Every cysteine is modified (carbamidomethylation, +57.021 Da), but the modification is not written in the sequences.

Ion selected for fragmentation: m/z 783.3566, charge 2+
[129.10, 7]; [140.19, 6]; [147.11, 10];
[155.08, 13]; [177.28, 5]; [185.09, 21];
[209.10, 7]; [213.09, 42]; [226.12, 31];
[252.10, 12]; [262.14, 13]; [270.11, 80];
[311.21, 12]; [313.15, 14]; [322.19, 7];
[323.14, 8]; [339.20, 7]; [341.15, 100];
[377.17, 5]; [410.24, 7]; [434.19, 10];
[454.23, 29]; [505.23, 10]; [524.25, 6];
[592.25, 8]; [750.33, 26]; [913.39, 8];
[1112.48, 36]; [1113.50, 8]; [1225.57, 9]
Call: DPGAIAQYSASAGDDK [near certain, 99%]
PTMs: none
Chemical formula: C65H100N18O27
Error: -1.2 ppm
Matched intensity: 91%
Cleavages seen: 12 of 15
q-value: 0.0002
Protein's organism: Sordaria macrospora
Annotated peaks: 129.10: y1-H2O, 147.11: y1, 155.08: internal PG, 185.09: a2, 213.09: b2, 226.12: internal PGA, 252.10: b3-H2O, 262.14: y2, 270.11: b3, 313.15: a4, 323.14: b4-H2O, 339.20: internal PGAI, 341.15: b4, 377.17: y3, 410.24: internal PGAIA, 434.19: y4, 454.23: b5, 505.23: y5, 592.25: y6, 750.33: y8, 913.39: y9, 1112.48: y11, 1225.57: y12

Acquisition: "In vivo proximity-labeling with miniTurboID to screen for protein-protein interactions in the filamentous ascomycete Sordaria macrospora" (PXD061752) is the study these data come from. In terms of species, the sample is from Sordaria macrospora. Sample conditions: material: mycelium, biotin affinity-enriched proteins; medium: Biomalt maize medium. Digest: trypsin. Instrument = Q Exactive HF. The software merged each recognised isotope cluster into one peak at charge 1.